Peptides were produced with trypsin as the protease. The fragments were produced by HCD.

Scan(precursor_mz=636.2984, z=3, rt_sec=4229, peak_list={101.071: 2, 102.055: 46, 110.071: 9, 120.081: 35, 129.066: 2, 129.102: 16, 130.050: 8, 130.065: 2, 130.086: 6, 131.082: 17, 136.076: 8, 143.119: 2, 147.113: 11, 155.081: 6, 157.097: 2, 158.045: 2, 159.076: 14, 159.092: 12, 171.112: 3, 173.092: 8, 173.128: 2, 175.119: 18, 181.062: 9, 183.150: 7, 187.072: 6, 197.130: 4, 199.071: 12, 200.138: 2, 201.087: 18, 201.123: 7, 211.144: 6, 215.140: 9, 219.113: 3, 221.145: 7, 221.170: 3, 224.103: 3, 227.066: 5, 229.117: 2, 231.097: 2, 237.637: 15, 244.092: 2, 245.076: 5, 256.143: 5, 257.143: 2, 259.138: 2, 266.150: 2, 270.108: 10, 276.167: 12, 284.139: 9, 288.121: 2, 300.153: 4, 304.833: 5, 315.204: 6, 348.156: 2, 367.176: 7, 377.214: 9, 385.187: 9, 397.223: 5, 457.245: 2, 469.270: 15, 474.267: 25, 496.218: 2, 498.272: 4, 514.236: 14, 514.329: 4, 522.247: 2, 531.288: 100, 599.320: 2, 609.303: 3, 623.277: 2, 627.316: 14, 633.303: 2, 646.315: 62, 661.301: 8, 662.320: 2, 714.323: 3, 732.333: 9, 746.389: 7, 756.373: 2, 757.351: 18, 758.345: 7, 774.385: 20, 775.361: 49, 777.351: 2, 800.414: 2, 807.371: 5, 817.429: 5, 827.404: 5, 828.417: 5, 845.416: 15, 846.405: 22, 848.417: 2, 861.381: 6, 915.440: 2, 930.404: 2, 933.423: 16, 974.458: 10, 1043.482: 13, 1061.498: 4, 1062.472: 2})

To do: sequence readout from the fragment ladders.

Given a precursor m/z of 636.2984 and a charge of 3+, the neutral mass equals 1905.873 Da.

We read the y series from the C-terminus, starting from water plus a proton (19.018):
y1 175.119: +156.101 = R
y2 276.167: +101.048 = T
y3 377.214: +101.047 = T
y4 474.267: +97.053 = P
y5 531.288: +57.021 = G
y6 646.315: +115.027 = D
y7 775.361: +129.046 = E
y8 846.405: +71.044 = A
y9 933.423: +87.018 = S
y10 1062.472: +129.049 = E
MH+ - last y ion: 844.41 = residues left unassigned

b ladder, starting at 1.007 for a proton, read from the N-terminus:
b2 211.144: +210.137 = possibly L/I + P
b3 397.223: +186.079 = W
b4 498.272: +101.049 = T
b5 627.316: +129.044 = E
b6 774.385: +147.069 = F
b7 845.416: +71.031 = A
b8 974.458: +129.042 = E
b9 1061.498: +87.040 = S

These singly charged ions give only part of the sequence: [gap 210.137]WTEFAESAEDGPTTR.

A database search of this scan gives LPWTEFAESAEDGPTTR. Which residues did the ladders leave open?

- LP: calculated 210.137, observed 210.137
Peptide mass: 1905.874 Da (calculated).

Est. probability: 99%
Peaks accounted for: 102.055 = E immonium | 120.081 = F immonium | 131.082 = int. SA-28 | 155.081 = int. GP | 159.076 = int. SA | 159.092 = W immonium | 173.092 = int. AE-28 | 175.119 = y1 | 183.150 = a2 | 201.087 = int. AE | 211.144 = b2 | 219.113 = int. FA | 227.066 = int. ED-18 | 231.097 = int. TE | 237.637 = y4^2 | 245.076 = int. ED | 256.143 = int. PW-28 | 257.143 = y5-18^2 | 259.138 = y2-17 | 266.150 = y5^2 | 270.108 = int. DGP | 276.167 = y2 | 284.139 = int. PW | 288.121 = int. AES | 300.153 = int. PTT | 348.156 = int. EFA | 367.176 = int. PWT-18 | 377.214 = y3 | 385.187 = int. PWT | 397.223 = b3 | 457.245 = y4-17 | 474.267 = y4 | 498.272 = b4 | 531.288 = y5 | 599.320 = a5 | 609.303 = b5-18 | 627.316 = b5 | 646.315 = y6 | 661.301 = int. PWTEF | 732.333 = int. PWTEFA | 746.389 = a6 | 756.373 = b6-18 | 757.351 = y7-18 | 774.385 = b6 | 775.361 = y7 | 817.429 = a7 | 827.404 = b7-18 | 845.416 = b7 | 846.405 = y8 | 933.423 = y9 | 974.458 = b8 | 1043.482 = b9-18 | 1061.498 = b9 | 1062.472 = y10